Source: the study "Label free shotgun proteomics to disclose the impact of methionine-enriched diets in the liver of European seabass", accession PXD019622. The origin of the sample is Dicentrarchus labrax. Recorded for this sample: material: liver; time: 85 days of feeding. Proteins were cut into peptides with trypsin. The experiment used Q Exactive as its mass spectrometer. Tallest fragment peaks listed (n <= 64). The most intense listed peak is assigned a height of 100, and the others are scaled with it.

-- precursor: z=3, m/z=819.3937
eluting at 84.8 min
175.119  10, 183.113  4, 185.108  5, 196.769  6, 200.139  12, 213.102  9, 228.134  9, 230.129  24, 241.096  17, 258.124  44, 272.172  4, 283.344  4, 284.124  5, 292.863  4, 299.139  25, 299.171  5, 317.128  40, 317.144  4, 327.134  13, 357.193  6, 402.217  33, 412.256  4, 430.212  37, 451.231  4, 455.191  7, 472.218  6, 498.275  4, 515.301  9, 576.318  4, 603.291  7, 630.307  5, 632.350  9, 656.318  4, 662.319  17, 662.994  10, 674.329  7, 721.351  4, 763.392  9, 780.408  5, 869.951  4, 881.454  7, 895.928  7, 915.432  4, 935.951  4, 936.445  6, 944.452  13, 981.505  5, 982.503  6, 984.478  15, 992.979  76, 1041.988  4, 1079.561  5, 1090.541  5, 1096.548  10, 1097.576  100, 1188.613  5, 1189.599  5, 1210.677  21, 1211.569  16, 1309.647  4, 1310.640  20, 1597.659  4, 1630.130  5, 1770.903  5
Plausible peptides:
1. WAVDPPGEYQAGGTTFSYTRPR: 0.90
Chemical formula: C111H158N30O34; Error: +1.5 ppm; Explained intensity: 26%; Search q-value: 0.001; Organism: Dicentrarchus labrax; Neutral mass: 2455.159 Da
Ions assigned: y18++ = 992.979; b2 = 258.124; a2 = 230.129; y17++ = 944.452; y1 = 175.119; y16++ = 895.928; b3 = 357.193; b4 = 472.218; internal-PGE = 284.124; y2 = 272.172; internal-GGTT = 317.144; y19-NH3++ = 1041.988